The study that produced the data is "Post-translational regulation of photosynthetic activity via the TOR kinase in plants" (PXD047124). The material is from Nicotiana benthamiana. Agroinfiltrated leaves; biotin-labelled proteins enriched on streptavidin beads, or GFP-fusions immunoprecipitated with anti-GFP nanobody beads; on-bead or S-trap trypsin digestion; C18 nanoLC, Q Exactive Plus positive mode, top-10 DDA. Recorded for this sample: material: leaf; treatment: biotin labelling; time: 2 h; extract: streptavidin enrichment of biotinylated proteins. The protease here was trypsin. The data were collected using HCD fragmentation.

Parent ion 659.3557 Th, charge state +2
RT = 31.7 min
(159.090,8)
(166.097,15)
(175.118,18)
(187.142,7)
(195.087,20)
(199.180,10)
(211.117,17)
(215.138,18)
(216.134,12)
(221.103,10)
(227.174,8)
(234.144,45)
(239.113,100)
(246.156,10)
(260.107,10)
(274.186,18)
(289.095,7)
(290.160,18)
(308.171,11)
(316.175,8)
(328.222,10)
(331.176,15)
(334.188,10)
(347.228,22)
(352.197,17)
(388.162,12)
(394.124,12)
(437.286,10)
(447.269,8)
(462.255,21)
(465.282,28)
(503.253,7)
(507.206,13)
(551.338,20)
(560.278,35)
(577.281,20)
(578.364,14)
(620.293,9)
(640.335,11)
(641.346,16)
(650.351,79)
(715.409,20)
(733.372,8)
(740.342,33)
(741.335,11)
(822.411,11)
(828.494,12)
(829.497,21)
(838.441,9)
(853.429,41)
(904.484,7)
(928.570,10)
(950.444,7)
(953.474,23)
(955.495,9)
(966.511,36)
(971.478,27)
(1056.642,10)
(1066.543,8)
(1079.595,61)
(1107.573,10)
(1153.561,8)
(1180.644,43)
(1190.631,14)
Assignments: {"y2": 234.144, "y3": 347.228, "y4": 462.255, "y5": 577.281, "y6": 740.342, "y7": 853.429, "y8": 966.511, "y9": 1079.595, "y10": 1180.644, "b2": 239.113, "b3": 352.197, "b4": 465.282, "b5": 578.364, "b8": 971.478, "y2-H2O": 216.134, "b2-H2O": 221.103, "b3-H2O": 334.188, "b4-H2O": 447.269, "b7-H2O": 838.441, "b8-H2O": 953.474, "a2": 211.117, "a4": 437.286, "precursor-H2O(2+)": 650.351, "int TL-CO": 187.142, "int LI-CO": 199.180, "int TL": 215.138, "int LI": 227.174, "int TLI": 328.222, "int YDD": 394.124, "int IYDD": 507.206}
Rank 1: HTLIIYDDLSK 0.99
Modified residues: none | Elemental formula: C60H96N14O19 | Explained intensity: 64% | Measured neutral mass: 1316.697 Da | Residues whose order the peaks leave open: S10-K11